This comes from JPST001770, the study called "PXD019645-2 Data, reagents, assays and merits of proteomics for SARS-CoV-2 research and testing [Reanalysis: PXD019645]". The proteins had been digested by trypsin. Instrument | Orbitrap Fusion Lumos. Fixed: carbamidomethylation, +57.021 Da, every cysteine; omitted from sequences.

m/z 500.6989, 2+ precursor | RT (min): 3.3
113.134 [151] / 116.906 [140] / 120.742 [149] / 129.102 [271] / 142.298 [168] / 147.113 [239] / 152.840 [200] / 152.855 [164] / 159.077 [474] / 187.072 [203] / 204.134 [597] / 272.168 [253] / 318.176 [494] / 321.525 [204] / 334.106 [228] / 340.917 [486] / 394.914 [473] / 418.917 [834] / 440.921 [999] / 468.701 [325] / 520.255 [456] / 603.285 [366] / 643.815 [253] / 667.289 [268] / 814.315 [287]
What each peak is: y1 147.113, y2 204.134, y3 318.176, y5 520.255, y6 667.289, y7 814.315, b2 187.072, b3 334.106, y1-H2O 129.102, a2 159.077, p-CH4SO++ 468.701
Ranking:
* DAM[Oxidation]M[Oxidation]AMNGK (secure, 98%)
Modified residues: oxidation on M3 and oxidation on M4
Chemical formula: C37H65N11O15S3
Calculated monoisotopic mass: 999.3824 Da
Matched intensity: 44%
Backbone bonds with an ion: 6 of 8